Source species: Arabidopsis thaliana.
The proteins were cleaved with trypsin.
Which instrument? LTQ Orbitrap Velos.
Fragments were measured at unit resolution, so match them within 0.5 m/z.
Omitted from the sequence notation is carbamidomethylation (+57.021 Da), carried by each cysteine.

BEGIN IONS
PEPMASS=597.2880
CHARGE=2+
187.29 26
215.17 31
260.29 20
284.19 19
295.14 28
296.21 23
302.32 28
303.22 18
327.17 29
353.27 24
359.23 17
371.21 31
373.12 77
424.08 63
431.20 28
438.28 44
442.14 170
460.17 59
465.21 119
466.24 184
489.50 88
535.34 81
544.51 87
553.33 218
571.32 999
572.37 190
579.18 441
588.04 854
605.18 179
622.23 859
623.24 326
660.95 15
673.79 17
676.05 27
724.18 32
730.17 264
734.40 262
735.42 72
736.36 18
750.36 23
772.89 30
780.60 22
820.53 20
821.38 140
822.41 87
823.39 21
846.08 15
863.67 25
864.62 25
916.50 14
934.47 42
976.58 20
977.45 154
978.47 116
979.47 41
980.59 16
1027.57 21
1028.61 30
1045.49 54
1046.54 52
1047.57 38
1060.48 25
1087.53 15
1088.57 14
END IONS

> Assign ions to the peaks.
* 571.32 = b5
* 588.04 = p-H2O 2+
* 734.40 = b6
* 553.33 = b5-H2O
* 572.37 = b5 isotope
* 605.18 = y5-H2O
* 442.14 = y4-H2O
* 821.38 = b7
* 822.41 = b7 isotope
* 373.12 = y3
* 735.42 = b6 isotope
* 460.17 = y4
* 353.27 = b3

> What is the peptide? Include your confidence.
{"QSHFAYSTPR": "90%"}

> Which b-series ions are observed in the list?
b3, b5, b6 and b7.

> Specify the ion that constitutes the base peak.
mz=571.32; ion=b5; description=the first 5 residues (QSHFA), charge 1+

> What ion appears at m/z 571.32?
m/z 571.32 is labelled b5, which refers to the first 5 residues (QSHFA), charge 1+.

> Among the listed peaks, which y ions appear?
y3 and y4.